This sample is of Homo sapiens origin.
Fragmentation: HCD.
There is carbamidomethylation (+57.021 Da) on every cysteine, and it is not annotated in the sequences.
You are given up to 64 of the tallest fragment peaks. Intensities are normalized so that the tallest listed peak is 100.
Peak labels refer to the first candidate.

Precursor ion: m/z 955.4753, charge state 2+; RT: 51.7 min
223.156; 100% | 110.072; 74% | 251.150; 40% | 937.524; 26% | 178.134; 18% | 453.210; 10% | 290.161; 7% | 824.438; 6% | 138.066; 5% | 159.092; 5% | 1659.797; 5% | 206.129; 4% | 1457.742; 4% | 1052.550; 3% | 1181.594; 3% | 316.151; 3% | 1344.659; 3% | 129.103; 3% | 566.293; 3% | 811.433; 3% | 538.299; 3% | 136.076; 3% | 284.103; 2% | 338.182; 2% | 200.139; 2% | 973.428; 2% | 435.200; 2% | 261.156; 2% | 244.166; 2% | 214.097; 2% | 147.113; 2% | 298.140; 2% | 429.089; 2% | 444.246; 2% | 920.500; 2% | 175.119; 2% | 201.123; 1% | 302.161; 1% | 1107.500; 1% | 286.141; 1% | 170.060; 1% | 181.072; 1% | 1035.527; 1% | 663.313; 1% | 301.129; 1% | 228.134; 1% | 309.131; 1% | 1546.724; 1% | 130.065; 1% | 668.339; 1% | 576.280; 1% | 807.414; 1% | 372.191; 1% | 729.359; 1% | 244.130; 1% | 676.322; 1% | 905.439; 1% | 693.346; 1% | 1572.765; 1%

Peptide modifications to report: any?
No reportable modification.

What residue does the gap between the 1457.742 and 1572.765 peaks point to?
The gap is 115.023, which matches aspartate (D), residue mass 115.027.

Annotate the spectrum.
110.072 -> H immonium; 136.076 -> Y immonium; 200.139 -> int. NL-CO; 201.123 -> int. IS; 223.156 -> a2; 228.134 -> int. NL; 251.150 -> b2; 298.140 -> int. ISD-H2O; 309.131 -> int. GHN; 316.151 -> int. ISD; 338.182 -> b3; 435.200 -> b4-H2O; 453.210 -> b4; 538.299 -> a5; 566.293 -> b5; 668.339 -> y6; 729.359 -> b6; 807.414 -> y7-NH3; 824.438 -> y7; 920.500 -> y8-NH3; 937.524 -> y8; 973.428 -> b8; 1035.527 -> y9-NH3; 1052.550 -> y9; 1181.594 -> y10; 1344.659 -> y11; 1457.742 -> y12; 1572.765 -> y13; 1659.797 -> y14

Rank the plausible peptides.
HISDLYEDLRDGHNLI
Confidence: high, 99%

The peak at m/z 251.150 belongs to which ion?
m/z 251.150 = b2; the first 2 residues (HI), charge 1+.

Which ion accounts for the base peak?
Assignment for m/z 223.156: a2, i.e. the first 2 residues (HI), charge 1+, minus CO.

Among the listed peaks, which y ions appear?
y6, y7, y8, y9, y10, y11, y12, y13 and y14.

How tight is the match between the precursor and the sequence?
Taking 955.4738 as the calculated m/z, the error equals +1.6 ppm.